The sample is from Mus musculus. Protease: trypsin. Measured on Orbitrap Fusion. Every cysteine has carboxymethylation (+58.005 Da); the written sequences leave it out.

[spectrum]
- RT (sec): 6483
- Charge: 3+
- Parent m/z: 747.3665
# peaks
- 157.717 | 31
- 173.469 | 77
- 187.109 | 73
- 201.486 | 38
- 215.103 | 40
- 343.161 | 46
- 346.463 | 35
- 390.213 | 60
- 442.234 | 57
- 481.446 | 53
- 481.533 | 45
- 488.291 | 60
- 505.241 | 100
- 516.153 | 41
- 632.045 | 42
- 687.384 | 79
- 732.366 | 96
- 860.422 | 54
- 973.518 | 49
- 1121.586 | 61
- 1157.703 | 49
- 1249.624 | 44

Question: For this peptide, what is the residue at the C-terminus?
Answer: That is arginine (R).

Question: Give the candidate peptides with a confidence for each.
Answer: DVQVSSEVFEFLQQVDSQR (99%)

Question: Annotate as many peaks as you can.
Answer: 187.109 (a2+); 215.103 (b2+); 343.161 (b3+); 390.213 (y3+); 442.234 (b4+); 505.241 (y4+); 732.366 (y6+); 860.422 (y7+); 973.518 (y8+); 1249.624 (y10+)